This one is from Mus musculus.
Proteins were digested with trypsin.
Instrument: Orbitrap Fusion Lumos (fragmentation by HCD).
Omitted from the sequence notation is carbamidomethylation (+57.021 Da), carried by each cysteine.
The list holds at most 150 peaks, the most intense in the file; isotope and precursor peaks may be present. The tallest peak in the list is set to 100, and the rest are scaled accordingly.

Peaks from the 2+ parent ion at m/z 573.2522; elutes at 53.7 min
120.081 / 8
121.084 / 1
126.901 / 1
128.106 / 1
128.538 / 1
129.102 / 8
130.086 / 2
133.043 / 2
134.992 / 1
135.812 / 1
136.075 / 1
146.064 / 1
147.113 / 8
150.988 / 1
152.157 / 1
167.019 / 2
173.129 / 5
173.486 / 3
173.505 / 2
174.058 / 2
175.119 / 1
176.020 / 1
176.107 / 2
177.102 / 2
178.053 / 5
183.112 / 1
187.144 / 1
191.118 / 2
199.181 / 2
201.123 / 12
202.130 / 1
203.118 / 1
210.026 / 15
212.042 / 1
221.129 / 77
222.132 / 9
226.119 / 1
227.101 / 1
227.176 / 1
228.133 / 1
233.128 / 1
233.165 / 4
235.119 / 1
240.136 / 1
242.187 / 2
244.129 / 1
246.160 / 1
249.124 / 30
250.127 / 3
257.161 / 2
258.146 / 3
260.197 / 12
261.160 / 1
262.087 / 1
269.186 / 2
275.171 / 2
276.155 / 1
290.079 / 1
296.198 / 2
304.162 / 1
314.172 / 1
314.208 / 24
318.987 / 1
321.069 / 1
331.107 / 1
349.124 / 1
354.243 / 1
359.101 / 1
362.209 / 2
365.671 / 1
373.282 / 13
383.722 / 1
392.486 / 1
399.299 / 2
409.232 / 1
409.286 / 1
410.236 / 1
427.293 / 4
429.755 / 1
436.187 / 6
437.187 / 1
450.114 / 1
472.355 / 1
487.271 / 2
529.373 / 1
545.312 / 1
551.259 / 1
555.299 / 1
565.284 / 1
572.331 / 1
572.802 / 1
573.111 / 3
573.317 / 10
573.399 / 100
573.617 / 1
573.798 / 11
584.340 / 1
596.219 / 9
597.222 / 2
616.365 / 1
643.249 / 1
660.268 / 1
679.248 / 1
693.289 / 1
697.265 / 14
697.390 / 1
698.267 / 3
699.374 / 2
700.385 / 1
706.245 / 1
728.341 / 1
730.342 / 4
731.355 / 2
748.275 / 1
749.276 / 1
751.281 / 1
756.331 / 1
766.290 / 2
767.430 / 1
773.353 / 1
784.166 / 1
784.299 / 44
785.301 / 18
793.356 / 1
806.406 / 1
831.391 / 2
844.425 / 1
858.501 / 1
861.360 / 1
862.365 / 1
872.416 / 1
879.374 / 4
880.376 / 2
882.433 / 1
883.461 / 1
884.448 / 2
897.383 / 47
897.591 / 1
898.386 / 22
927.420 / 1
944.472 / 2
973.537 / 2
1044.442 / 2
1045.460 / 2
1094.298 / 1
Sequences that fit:
1. TFLSTCCEK: 99%
Elemental formula: C47H76N12O17S2
Theoretical neutral mass: 1144.4893 Da
Error: +0.5 ppm
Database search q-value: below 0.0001
From protein: Proto-oncogene vav (Vav1, P27870)
Identified fragments: 120.081 is imm. F; 121.084 is imm. F M+1; 129.102 is y1-H2O; 130.086 is y1-NH3; 133.043 is imm. C(cam); 147.113 is y1; 173.129 is int LS-CO; 183.112 is int LS-H2O; 201.123 is int LS; 221.129 is a2; 222.132 is a2 M+1; 233.165 is int FL-CO; 249.124 is b2; 250.127 is b2 M+1; 258.146 is y2-H2O; 261.160 is int FL; 262.087 is int TC; 276.155 is y2; 290.079 is int CE; 321.069 is int CC; 362.209 is b3; 436.187 is y3; 437.187 is y3 M+1; 450.114 is int CCE; 596.219 is y4; 597.222 is y4 M+1; 679.248 is y5-H2O; 697.265 is y5; 698.267 is y5 M+1; 766.290 is y6-H2O; 784.299 is y6; 785.301 is y6 M+1; 879.374 is y7-H2O; 880.376 is y7-H2O M+1; 897.383 is y7; 898.386 is y7 M+1; 1044.442 is y8